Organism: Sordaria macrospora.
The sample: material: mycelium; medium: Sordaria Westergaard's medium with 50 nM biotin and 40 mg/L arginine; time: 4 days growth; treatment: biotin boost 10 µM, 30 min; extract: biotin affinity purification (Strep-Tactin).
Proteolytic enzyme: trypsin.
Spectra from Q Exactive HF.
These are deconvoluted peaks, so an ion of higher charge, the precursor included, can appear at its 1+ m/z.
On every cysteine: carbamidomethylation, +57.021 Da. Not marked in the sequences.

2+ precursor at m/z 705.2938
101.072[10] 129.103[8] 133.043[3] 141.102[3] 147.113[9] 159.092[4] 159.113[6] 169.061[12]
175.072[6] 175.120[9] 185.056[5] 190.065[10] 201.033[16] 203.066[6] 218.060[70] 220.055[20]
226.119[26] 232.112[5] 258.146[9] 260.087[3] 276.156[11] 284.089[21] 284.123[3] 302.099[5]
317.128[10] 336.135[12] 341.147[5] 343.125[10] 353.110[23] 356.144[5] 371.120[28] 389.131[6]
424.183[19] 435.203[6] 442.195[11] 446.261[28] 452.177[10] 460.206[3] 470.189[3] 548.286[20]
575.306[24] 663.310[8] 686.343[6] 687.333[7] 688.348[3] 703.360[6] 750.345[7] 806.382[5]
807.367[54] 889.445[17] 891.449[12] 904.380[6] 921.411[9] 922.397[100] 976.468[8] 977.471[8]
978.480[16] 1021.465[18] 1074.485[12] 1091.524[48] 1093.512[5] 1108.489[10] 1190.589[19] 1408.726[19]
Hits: not identified
Precursor neutral mass: 1408.573 Da